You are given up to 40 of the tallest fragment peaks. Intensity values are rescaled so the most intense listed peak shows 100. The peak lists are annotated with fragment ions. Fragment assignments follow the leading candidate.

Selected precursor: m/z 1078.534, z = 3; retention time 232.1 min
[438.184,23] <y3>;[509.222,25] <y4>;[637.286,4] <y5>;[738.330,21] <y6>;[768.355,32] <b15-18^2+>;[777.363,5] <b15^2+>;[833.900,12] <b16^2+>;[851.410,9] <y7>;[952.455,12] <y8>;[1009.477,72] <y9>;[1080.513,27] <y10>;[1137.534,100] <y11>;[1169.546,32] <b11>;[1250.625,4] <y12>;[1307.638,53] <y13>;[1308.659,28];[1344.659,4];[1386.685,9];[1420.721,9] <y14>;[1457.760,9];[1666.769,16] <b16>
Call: AMLVGALC(+57.02)HESPESALFLGLGAGTLTQAC(+57.02)MK
Estimated confidence: near certain
Mods: carbamidomethylation on C8 and carbamidomethylation on C29
Monoisotopic mass: 3232.5753 Da
Matched intensity: 90%
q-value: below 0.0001
Source protein: Spermidine synthase (PP_1867, Q88LR2)
Position in protein: 57-87
Species: Pseudomonas putida
Precursor neutral mass: 3232.580 Da
Stretches of unproven order: A1-S11, P12-A15, C29-K31

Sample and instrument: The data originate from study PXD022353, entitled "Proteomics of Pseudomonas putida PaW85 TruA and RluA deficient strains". The biological source of the sample is Pseudomonas putida KT2440. Sample conditions: strain: PaW85 (KT2440 isogenic); material: whole cells; genotype: wild type; medium: M9 glucose + casamino acids; time: mid-log phase. Peptides were generated by digestion with trypsin. The spectra were recorded on LTQ Orbitrap XL.